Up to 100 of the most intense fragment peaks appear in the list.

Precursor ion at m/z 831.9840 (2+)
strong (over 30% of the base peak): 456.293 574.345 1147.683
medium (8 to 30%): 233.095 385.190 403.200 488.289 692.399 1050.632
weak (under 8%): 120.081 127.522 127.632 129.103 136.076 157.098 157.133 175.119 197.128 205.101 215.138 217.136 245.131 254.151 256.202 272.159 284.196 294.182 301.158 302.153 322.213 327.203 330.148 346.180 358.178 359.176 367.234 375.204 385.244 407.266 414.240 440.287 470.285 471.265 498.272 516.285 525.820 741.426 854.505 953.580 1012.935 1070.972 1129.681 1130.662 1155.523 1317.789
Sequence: TMLGIPPVLGLDPALR
Assignment confidence: secure
Also possible: none in contention
Chemical formula: C76H131N19O20S
Calculated mass: 1661.9538 Da
Precursor error: -0.2 ppm
Intensity explained: 84%
Bonds covered: 10 of 15
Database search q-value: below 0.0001
From protein: Major facilitator superfamily MFS_1 (Pden_2658, A1B5F1)
Residues: 200-215
Species: Paracoccus denitrificans
Measured neutral mass: 1661.953 Da
Annotated peaks: y1+ +R = 175.119; y4+ +PAL = 456.293; y7+ +GLD = 741.426; y8+ +L = 854.505; y9+ +V = 953.580; y10+ +P = 1050.632; y10++ = 525.820; y11+ +P = 1147.683; y11++ = 574.345; y13+ +GI = 1317.789; b2+ +TM = 233.095; b3+ +L = 346.180; b4+ +G = 403.200; b5+ +I = 516.285; y11-H2O+ = 1129.681; y11-NH3+ = 1130.662; b4-H2O+ = 385.190; b5-H2O+ = 498.272; a2+ = 205.101; a4+ = 375.204; a5+ = 488.289; internal-PV = 197.128; internal-ML-CO = 217.136; internal-ML = 245.131; internal-LGI = 284.196; internal-PPV = 294.182; internal-MLG = 302.153; internal-PVLG = 367.234; internal-IPPV = 407.266

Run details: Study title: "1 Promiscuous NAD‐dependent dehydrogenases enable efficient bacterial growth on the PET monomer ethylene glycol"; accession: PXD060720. Derived from Paracoccus denitrificans SD1. Conditions of this sample: material: cells. Peptides were generated by digestion with trypsin. Note that the data were acquired on Orbitrap Exploris 480 with HCD fragmentation.